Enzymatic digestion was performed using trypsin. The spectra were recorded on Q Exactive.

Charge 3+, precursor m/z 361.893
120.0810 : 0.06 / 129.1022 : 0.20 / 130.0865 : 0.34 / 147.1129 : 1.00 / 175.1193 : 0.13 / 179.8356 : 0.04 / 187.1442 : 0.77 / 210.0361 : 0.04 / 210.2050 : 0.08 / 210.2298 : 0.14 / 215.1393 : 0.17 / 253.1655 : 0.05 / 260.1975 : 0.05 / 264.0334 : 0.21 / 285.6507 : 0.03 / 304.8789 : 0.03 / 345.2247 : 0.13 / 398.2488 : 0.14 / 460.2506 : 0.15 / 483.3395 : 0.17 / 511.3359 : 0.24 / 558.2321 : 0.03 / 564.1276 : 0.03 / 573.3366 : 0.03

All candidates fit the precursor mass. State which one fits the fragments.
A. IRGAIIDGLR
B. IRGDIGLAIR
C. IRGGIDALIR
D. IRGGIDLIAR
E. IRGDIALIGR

The answer is IRGAIIDGLR, option A.

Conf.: almost certain, 99%
Matched peaks: 175.1193 (y1), 253.1655 (b2-NH3), 345.2247 (y3), 398.2488 (b4), 460.2506 (y4), 483.3395 (a5), 511.3359 (b5), 573.3366 (y5)